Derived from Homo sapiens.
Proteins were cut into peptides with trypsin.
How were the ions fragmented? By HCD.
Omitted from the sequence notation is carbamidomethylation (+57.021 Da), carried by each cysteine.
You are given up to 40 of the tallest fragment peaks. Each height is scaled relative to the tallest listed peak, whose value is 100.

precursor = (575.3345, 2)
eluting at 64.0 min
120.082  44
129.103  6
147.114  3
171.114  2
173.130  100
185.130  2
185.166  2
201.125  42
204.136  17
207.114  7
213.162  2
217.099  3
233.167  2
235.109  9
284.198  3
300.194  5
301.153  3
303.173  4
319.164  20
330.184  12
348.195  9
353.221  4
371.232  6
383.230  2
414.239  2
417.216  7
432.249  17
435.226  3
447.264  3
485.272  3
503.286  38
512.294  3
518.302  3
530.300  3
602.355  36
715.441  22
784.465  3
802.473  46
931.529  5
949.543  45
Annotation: 173.130 = a2+, 802.473 = y8+, 949.543 = y9+, 120.082 = F immonium, 201.125 = b2+, 503.286 = y5+, 602.355 = y6+, 715.441 = y7+, 319.164 = y3+, 432.249 = y4+, 204.136 = y2+, 330.184 = b3-H2O+, 348.195 = b3+, 235.109 = int. FS, 207.114 = int. FS-CO, 417.216 = b4-H2O+, 371.232 = int. SLVA, 129.103 = y1-H2O+, 300.194 = int. SLV, 931.529 = y9-H2O+, 485.272 = y5-H2O+, 435.226 = b4+, 301.153 = y3-H2O+, 284.198 = int. LVA, 147.114 = y1+, 447.264 = int. FSLV, 217.099 = int. FS-H2O, 784.465 = y8-H2O+, 530.300 = b5-H2O+, 171.114 = int. VA, 213.162 = int. LV, 414.239 = y4-H2O+, 185.166 = int. LV-CO, 185.130 = int. AL
Best hit: SLFSLVALDGK
Estimated confidence: 99%
Runners-up: nothing close
Elemental formula: C53H88N12O16
Protein's organism: Homo sapiens
Neutral mass: 1148.654 Da
Stretches of unproven order: S1-L2